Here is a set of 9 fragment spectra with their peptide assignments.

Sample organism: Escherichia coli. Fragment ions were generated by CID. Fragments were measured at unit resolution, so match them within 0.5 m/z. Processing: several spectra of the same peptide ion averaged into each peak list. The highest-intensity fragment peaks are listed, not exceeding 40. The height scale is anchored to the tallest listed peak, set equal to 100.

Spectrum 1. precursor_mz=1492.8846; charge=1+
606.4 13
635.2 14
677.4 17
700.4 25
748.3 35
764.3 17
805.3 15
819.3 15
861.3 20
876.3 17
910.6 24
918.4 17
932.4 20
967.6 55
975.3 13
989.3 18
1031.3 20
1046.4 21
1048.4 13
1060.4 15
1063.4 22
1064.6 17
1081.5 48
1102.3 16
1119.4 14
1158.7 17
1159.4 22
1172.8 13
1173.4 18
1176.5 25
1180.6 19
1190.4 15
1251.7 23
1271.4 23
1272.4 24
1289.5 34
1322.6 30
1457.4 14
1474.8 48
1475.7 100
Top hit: AVAAVNGPIAQALIGK
Confidence: 99%
Other contenders: none close
Assignments: precursor-NH3 1475.7 | y10 967.6 | precursor-H2O 1474.8 | y11 1081.5 | b14 1289.5 | y14 1322.6 | y7 700.4 | b13 1176.5 | y9 910.6 | y13 1251.7 | b12 1063.4 | y12 1180.6 | b13-H2O 1158.7 | b12 isotope 1064.6

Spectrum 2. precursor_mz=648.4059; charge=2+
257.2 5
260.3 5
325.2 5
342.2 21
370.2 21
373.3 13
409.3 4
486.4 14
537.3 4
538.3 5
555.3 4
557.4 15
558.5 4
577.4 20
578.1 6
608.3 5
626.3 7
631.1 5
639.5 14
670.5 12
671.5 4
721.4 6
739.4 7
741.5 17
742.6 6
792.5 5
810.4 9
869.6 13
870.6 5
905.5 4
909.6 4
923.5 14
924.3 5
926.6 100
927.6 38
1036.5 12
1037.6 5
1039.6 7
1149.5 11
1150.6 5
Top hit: AAGGIGQALALLLK
Confidence: 99%
Other contenders: none close
Assignments: y9 926.6 | y9 isotope 927.6 | b5 370.2 | a5 342.2 | y12++ 577.4 | y7 741.5 | y5 557.4 | b11 923.5 | precursor-H2O++ 639.5 | y4 486.4 | y3 373.3 | y8 869.6 | b12 1036.5 | y6 670.5 | b10 810.4 | b9 739.4 | b8 626.3 | y10 1039.6 | b9-H2O 721.4 | y7 isotope 742.6 | b7-NH3 538.3 | y8 isotope 870.6 | y2 260.3 | b8-H2O 608.3 | b12 isotope 1037.6 | b4 257.2 | b10-H2O 792.5 | b11-H2O 905.5 | b7-H2O 537.3 | y9-NH3 909.6 | y5 isotope 558.5 | b6-H2O 409.3 | y6 isotope 671.5 | b7 555.3

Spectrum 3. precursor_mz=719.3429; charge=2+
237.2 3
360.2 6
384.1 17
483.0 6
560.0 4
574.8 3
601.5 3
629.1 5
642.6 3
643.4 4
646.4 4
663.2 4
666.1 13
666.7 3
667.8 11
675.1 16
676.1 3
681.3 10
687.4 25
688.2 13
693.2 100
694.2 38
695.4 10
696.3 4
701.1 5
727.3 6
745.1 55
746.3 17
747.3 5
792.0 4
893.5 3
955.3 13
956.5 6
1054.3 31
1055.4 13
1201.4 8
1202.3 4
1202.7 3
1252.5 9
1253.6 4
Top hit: GKPM[Oxidation]DTVPLVM[Oxidation]M[Oxidation]A
Confidence: 99%
Other contenders: none close
Assignments: y6 693.2 | b7 745.1 | y6 isotope 694.2 | b10 1054.3 | y3 384.1 | y6-H2O or b12++ 675.1 | b10 isotope 1055.4 | b9 955.3 | y11 1252.5 | b11 1201.4 | b7-H2O 727.3 | y4 483.0 | b6-NH3 629.1 | y11 isotope 1253.6 | b11 isotope 1202.3

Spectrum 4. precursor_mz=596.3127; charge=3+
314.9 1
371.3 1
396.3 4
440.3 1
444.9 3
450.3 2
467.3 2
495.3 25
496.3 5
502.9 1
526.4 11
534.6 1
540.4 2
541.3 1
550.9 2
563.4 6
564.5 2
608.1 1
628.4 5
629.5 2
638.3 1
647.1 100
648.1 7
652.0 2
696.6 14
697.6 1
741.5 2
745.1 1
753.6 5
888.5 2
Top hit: E[Glu->pyro-Glu]GLNVLQYFISTHGAR
Confidence: 99%
Other contenders: none close
Assignments: y11++ 647.1 | b5 495.3 | y12++ 696.6 | y9++ 526.4 | b5 isotope 496.3 | y13++ 753.6 | y6 628.4 | b4 396.3 | y8++ 444.9 | y6 isotope 629.5 | y14+++ 540.4 | y8 888.5

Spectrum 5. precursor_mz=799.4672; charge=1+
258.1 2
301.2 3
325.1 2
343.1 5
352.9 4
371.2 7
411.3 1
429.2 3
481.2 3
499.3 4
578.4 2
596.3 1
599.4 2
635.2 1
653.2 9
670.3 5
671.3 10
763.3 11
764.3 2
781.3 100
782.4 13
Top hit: EAGLKPGK
Confidence: 99%
Other contenders: none close
Assignments: precursor-H2O 781.3 | b4 371.2 | b5 499.3 | b5-H2O 481.2 | y6 599.4 | y4-H2O 411.3

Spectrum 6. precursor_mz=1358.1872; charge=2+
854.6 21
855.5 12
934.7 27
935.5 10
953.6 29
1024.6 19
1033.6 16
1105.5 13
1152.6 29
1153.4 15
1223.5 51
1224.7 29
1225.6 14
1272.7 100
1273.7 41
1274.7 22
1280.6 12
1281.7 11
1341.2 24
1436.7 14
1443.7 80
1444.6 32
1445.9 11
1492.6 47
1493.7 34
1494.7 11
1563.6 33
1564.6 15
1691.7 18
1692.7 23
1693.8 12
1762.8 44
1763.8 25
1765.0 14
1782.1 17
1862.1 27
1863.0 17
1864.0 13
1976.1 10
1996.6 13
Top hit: FHANEAAIVAQAGYPAAVTIATNMAGR
Confidence: 90%
Other contenders: none close
Assignments: y13 1272.7 | b14 1443.7 | b12 1223.5 | y15 1492.6 | y18 1762.8 | y13 isotope 1273.7 | y15 isotope 1493.7 | y16 1563.6 | b14 isotope 1444.6 | b12 isotope 1224.7 | b11 1152.6 | b9 953.6 | y9 934.7 | y19 1862.1 | y18 isotope 1763.8 | y17 isotope 1692.7 | b8 854.6 | b10 1024.6 | y17 1691.7 | y19 isotope 1863.0 | b18 1782.1 | y10 1033.6 | b11 isotope 1153.4 | y16 isotope 1564.6 | b13 1280.6 | b8 isotope 855.5 | b13 isotope 1281.7

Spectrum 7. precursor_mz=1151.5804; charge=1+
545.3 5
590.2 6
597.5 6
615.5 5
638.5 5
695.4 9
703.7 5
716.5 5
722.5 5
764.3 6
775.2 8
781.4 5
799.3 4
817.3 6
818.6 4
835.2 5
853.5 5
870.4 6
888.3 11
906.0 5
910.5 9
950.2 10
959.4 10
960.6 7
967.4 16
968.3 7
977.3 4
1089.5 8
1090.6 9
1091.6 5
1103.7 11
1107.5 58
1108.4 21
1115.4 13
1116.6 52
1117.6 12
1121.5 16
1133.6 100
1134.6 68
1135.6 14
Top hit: ALGGASGGYTAAR
Confidence: 99%
Other contenders: none close
Assignments: precursor-H2O 1133.6 | y11 967.4 | b11-H2O 888.3 | b12-H2O 959.4 | y7 695.4 | y10 910.5 | y11 isotope 968.3 | b12-H2O isotope 960.6

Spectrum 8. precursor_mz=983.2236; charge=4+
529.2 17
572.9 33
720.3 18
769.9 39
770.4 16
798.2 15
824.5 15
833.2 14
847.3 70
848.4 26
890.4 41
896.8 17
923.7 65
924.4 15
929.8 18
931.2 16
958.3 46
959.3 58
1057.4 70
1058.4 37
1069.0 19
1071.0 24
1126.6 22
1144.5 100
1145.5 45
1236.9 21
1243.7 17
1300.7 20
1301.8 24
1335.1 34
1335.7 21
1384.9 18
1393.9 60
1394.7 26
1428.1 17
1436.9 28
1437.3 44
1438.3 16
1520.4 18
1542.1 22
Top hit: EC[Carbamidomethyl]DLAMLPLHTEQPPQIYDGYQSVSPLPADFLER
Confidence: 90%
Other contenders: none close
Assignments: y10 1144.5 | y7 847.3 | y9 1057.4 | b24++ 1393.9 | y10 isotope 1145.5 | b25++ 1437.3 | b13++ 769.9 | y9 isotope 1058.4 | b23-H2O++ 1335.1 | y10++ 572.9 | y7 isotope 848.4 | y28+++ 1071.0 | b19++ 1126.6 | b27++ 1542.1 | b21++ 1236.9 | b22++ 1300.7 | b18++ 1069.0 | b6 720.3 | b25-H2O++ 1428.1 | y11 1243.7 | y9++ 529.2 | b16++ 931.2 | b7 833.2

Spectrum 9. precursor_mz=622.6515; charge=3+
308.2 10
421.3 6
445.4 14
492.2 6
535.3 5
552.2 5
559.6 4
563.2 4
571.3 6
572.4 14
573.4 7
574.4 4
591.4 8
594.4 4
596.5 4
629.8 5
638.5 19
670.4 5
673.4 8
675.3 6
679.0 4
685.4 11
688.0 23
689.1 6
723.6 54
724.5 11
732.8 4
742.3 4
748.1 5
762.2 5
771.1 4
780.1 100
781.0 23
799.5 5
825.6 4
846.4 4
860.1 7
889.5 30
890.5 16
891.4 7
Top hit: FC[Carbamidomethyl]LAVATTLPGYLHM[Oxidation]R
Confidence: 99%
Other contenders: none close
Assignments: y14++ 780.1 | y13++ 723.6 | y7 889.5 | y12++ 688.0 | y11++ 638.5 | y7 isotope 890.5 | y7++ 445.4 | y4 572.4 | b2 308.2 | b5 591.4 | y15++ 860.1 | b3 421.3